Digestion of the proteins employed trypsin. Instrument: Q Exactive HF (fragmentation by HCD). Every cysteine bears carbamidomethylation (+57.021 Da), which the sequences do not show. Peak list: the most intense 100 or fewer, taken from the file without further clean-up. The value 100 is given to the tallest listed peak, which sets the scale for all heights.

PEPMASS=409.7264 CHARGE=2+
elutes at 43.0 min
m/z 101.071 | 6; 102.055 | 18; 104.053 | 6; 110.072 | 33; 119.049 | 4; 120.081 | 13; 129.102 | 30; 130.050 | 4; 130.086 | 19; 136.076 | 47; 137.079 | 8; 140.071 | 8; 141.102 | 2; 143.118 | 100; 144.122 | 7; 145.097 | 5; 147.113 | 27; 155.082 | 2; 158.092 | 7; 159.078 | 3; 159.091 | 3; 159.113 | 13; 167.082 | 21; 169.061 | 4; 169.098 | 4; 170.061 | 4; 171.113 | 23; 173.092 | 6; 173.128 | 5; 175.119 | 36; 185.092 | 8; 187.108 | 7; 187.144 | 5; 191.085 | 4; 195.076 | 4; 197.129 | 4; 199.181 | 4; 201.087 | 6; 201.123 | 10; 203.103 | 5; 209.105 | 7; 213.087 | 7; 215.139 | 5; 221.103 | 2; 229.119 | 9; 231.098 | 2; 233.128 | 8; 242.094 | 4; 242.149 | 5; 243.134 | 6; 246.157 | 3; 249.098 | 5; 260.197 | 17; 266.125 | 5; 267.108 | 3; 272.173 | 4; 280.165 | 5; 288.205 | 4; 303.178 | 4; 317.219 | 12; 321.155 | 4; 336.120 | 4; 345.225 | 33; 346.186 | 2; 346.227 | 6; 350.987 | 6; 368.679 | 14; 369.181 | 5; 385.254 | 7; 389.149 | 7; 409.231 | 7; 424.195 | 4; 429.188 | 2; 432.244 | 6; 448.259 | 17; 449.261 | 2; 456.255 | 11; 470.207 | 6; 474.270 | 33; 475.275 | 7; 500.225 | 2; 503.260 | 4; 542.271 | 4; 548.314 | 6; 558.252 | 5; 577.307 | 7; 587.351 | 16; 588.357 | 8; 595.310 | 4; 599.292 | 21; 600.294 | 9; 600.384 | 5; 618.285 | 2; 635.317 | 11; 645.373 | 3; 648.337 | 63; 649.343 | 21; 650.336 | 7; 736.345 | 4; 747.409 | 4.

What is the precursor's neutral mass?
817.438 Da. Working: subtract the proton mass 1.00728 from the m/z, then multiply by 2.

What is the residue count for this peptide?
A total of 8 residues.

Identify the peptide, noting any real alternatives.
AVAEMGLK (secure)

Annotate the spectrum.
147.113,y1
260.197,y2
317.219,y3
448.259,y4
577.307,y5
648.337,y6
747.409,y7
171.113,b2
242.149,b3
129.102,y1-H2O
130.086,y1-NH3
143.118,a2
389.149,internal AEMG
102.055,imm. E
104.053,imm. M
144.122,a2 isotope
449.261,y4 isotope
649.343,y6 isotope

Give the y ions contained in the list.
y1, y2, y3, y4, y5, y6 and y7.

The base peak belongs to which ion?
Identity of m/z 143.118: a2 - the first 2 residues (AV), charge 1+, minus CO.

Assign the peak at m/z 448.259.
What appears at m/z 448.259 is y4, namely the last 4 residues (MGLK), charge 1+.

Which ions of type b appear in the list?
b2 and b3.